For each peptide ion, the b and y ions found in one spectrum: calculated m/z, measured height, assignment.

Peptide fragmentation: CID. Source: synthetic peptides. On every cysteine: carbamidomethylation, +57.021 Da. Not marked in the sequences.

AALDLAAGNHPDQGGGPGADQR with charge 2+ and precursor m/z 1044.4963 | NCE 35
303.178 / 17 [y2]; 626.351 / 33 [b7]
767.343 / 17 [y16(2+)]; 859.404 / 50 [y18(2+)]
934.474 / 50 [b10]; 942.439 / 50 [y10]
1146.554 / 50 [b12]; 1154.518 / 100 [y12]
1291.577 / 17 [y13]; 1462.642 / 17 [y15]
1785.815 / 50 [b20]

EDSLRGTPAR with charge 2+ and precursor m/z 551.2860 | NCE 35
175.119 / 4 [y1]; 343.209 / 4 [y3]
385.735 / 2 [y7(2+)]; 429.251 / 100 [y8(2+)]
444.257 / 4 [y4]; 486.765 / 22 [y9(2+)]
501.278 / 10 [y5]; 601.294 / 3 [b5]
759.363 / 4 [b7]; 927.453 / 10 [b9]

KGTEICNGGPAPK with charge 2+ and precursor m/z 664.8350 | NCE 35
244.166 / 35 [y2]; 315.203 / 2 [y3]
412.255 / 8 [y4]; 416.214 / 5 [b4]
469.277 / 6 [y5]; 526.298 / 12 [y6]
529.298 / 9 [b5]; 572.277 / 3 [y11(2+)]
591.782 / 8 [b12(2+)]; 600.788 / 3 [y12(2+)]
640.341 / 17 [y7]; 689.329 / 3 [b6]
800.372 / 52 [y8]; 803.372 / 5 [b7]
860.393 / 3 [b8]; 913.456 / 37 [y9]
917.415 / 14 [b9]; 1014.467 / 2 [b10]
1042.499 / 11 [y10]; 1085.504 / 100 [b11]
1143.546 / 11 [y11]; 1182.557 / 6 [b12]
1200.568 / 62 [y12]

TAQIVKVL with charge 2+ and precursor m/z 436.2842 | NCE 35
132.102 / 11 [y1]; 173.092 / 16 [b2]
231.170 / 29 [y2]; 301.151 / 15 [b3]
321.203 / 9 [b6(2+)]; 350.242 / 100 [y6(2+)]
359.265 / 32 [y3]; 370.737 / 14 [b7(2+)]
385.760 / 9 [y7(2+)]; 414.235 / 33 [b4]
458.334 / 39 [y4]; 513.303 / 37 [b5]
571.418 / 48 [y5]; 641.398 / 24 [b6]
699.476 / 41 [y6]; 740.466 / 61 [b7]

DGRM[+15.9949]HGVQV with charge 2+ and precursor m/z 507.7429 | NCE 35
246.145 / 9 [y2]; 335.640 / 14 [b6(2+)]
345.213 / 2 [y3]; 385.174 / 8 [b7(2+)]
402.235 / 2 [y4]; 449.203 / 100 [b8(2+)]
450.229 / 45 [y8(2+)]; 476.192 / 68 [b4]
539.294 / 2 [y5]; 613.251 / 13 [b5]
670.273 / 7 [b6]; 769.341 / 33 [b7]

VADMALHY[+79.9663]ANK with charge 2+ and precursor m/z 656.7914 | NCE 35
261.156 / 8 [y2]; 286.140 / 28 [b3]
332.193 / 7 [y3]; 369.684 / 1 [b7(2+)]
413.186 / 4 [y6(2+)]; 417.180 / 7 [b4]
448.705 / 7 [y7(2+)]; 488.217 / 19 [b5]
491.199 / 3 [b8(2+)]; 514.225 / 56 [y8(2+)]
526.717 / 2 [b9(2+)]; 571.739 / 100 [y9(2+)]
575.223 / 59 [y4]; 583.739 / 13 [b10(2+)]
601.301 / 18 [b6]; 607.257 / 49 [y10(2+)]
712.281 / 84 [y5]; 738.360 / 32 [b7]
825.365 / 74 [y6]; 896.403 / 57 [y7]
981.390 / 19 [b8]; 1027.443 / 11 [y8]
1052.427 / 38 [b9]; 1142.470 / 15 [y9]
1166.470 / 42 [b10]; 1213.507 / 2 [y10]

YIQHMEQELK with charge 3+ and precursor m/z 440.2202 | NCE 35
130.602 / 1 [y2(2+)]; 147.113 / 5 [y1]
260.197 / 21 [y2]; 271.640 / 2 [b4(2+)]
277.155 / 26 [b2]; 323.674 / 2 [y5(2+)]
337.160 / 1 [b5(2+)]; 389.239 / 6 [y3]
401.681 / 6 [b6(2+)]; 405.213 / 5 [b3]
457.724 / 11 [y7(2+)]; 465.711 / 2 [b7(2+)]
517.298 / 7 [y4]; 521.753 / 100 [y8(2+)]
530.232 / 21 [b8(2+)]; 542.272 / 4 [b4]
578.295 / 43 [y9(2+)]; 586.774 / 2 [b9(2+)]
646.341 / 6 [y5]; 777.381 / 5 [y6]
802.355 / 1 [b6]